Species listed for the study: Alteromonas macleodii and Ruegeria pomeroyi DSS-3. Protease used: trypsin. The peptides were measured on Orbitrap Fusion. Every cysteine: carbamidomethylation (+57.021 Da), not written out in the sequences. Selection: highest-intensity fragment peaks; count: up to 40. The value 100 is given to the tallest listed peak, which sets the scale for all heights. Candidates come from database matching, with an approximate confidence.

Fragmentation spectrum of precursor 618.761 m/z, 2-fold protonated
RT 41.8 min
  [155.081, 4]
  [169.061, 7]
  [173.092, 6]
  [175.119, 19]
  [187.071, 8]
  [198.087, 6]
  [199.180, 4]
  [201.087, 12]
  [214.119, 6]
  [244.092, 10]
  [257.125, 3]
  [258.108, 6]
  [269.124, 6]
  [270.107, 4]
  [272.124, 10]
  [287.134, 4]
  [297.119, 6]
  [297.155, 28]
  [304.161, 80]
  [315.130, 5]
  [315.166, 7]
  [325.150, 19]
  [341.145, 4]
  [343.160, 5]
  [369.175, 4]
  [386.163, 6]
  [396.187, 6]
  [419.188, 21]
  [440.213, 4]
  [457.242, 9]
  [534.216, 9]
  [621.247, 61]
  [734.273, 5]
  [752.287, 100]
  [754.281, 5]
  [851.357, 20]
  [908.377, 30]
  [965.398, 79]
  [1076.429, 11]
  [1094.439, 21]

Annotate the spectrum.
y1 175.119
y2 304.161
y3 419.188
y4 534.216
y5 621.247
y6 752.287
y7 851.357
y8 908.377
y9 965.398
y10 1094.439
b3 272.124
b5 386.163
y2-NH3 287.134
y6-H2O 734.273
y10-H2O 1076.429
int. EG-H2O 169.061
int. AE-CO 173.092
int. EG 187.071
int. AE 201.087
int. GGV 214.119
int. EGG 244.092
int. AEG 258.108
int. AEGG 315.130
int. EGGV 343.160

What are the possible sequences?
AAEGGVMSDDER
Probability: 99%

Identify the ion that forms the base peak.
m/z 752.287 represents y6, namely the last 6 residues (MSDDER), charge 1+.